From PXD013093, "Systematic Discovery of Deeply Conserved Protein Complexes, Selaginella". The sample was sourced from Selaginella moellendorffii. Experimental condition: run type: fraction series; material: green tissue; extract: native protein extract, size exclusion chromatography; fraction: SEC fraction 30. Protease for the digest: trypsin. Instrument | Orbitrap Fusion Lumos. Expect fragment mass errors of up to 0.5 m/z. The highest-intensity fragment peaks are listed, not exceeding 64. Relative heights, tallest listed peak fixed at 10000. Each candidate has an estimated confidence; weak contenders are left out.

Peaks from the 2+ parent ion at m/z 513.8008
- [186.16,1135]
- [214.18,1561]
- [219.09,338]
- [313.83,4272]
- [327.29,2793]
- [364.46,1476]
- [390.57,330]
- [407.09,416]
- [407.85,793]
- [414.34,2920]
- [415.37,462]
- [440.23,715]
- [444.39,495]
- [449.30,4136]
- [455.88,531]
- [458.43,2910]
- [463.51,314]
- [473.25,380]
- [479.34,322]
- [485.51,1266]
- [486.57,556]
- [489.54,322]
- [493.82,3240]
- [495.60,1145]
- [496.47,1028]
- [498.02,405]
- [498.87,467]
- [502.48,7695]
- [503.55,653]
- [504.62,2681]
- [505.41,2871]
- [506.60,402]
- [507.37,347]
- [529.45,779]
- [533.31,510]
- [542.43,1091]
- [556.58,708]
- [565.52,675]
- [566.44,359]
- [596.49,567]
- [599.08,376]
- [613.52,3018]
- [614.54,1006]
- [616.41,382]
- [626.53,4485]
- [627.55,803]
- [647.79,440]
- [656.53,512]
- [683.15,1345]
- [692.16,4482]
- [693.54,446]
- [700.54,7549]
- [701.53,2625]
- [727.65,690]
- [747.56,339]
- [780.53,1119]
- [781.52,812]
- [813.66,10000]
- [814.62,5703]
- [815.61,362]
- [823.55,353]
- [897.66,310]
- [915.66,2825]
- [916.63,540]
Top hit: NVISGAAPLGK
Confidence in the match: 0.99
PTMs: none
Formula: C45H79N13O14
Error: +0.1 ppm
Intensity explained: 41%
Order taken from the database: N1-V2, A7-L9, G10-K11
Interpreted peaks:
ion	m/z
y5	485.51
y6	556.58
y7	613.52
y8	700.54
y9	813.66
b2	214.18
b3	327.29
b6	542.43
b9	823.55
b8-NH3	693.54
a2 or y2-H2O	186.16
b4 or y4	414.34
y5 13C	486.57
y7 13C	614.54
y8 13C	701.53
y9 13C	814.62